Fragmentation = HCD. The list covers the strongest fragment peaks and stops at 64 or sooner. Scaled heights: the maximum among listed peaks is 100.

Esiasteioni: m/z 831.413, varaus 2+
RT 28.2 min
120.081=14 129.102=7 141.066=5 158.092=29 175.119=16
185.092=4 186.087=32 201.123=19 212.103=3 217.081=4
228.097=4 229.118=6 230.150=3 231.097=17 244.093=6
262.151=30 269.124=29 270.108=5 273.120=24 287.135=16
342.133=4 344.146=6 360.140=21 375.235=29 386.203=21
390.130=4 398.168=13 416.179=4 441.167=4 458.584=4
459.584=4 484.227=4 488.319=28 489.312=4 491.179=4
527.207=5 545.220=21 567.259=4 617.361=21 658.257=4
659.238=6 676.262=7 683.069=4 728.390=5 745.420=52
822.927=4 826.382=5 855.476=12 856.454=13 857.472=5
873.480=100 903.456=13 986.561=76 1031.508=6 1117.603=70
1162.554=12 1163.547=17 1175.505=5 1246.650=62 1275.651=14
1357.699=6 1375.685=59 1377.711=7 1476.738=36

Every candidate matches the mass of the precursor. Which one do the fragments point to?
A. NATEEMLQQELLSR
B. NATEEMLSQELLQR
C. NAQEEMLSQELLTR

Result: A, NATEEMLQQELLSR. The matched b and y ions number 17 for A, 12 for B and 3 for C.

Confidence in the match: 99%
Ion assignments: a(2) = 158.092, y(1) = 175.119, b(2) = 186.087, LS internal = 201.123, TE internal = 231.097, y(2) = 262.151, b(3)-H2O = 269.124, b(3)-NH3 = 270.108, b(3) = 287.135, TEE internal = 360.140, y(3) = 375.235, EEM internal = 390.130, b(4)-H2O = 398.168, b(4) = 416.179, y(4) = 488.319, TEEM internal = 491.179, b(5)-H2O = 527.207, b(5) = 545.220, y(5) = 617.361, b(6)-H2O = 658.257, b(6)-NH3 = 659.238, b(6) = 676.262, y(6)-NH3 = 728.390, y(6) = 745.420, y(7)-H2O = 855.476, y(7)-NH3 = 856.454, y(7) = 873.480, y(8) = 986.561, y(9) = 1117.603, y(10) = 1246.650, y(11) = 1375.685, y(12) = 1476.738